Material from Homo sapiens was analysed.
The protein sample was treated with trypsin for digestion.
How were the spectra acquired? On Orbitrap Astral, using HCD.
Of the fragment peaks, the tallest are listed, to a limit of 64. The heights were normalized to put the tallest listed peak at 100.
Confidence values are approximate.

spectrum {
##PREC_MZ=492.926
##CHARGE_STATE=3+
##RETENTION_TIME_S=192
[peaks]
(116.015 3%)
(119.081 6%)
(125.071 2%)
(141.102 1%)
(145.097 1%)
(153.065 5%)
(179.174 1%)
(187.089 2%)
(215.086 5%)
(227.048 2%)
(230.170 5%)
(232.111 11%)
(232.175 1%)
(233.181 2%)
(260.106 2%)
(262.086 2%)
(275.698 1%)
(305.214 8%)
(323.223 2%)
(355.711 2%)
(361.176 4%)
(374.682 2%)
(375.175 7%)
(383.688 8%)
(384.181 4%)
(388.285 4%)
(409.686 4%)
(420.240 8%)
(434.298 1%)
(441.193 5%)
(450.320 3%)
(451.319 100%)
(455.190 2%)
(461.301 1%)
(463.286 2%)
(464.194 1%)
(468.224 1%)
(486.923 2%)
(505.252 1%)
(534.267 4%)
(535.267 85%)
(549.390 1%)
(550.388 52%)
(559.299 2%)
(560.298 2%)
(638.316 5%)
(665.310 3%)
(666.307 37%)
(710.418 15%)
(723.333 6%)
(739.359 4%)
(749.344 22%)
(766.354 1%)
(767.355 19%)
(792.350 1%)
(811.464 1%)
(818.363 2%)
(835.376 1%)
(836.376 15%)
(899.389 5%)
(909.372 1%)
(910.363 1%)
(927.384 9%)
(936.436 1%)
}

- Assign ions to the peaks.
  internal C[Carbamidomethyl]V-CO = 232.11, internal C[Carbamidomethyl]V = 260.11, internal TC[Carbamidomethyl] = 262.09, y_2++ = 275.70, whole tag = 305.21, y_3++ = 355.71, b_1 = 420.24, y_1 = 451.32, precursor-H2O+++ = 486.92, b_2 = 535.27, y_2 = 550.39, a_3 = 638.32, b_3 = 666.31, y_3 = 710.42, a_4 = 739.36, b_4-H2O = 749.34, b_4 = 767.36, y_4 = 811.46, a_5 = 899.39, b_5-H2O = 909.37, b_5 = 927.38

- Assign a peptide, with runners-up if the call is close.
  - [TMTpro]-DDMTC[Carbamidomethyl]VK[TMTpro], 0.99

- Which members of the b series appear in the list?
  b1, b2, b3, b4 and b5.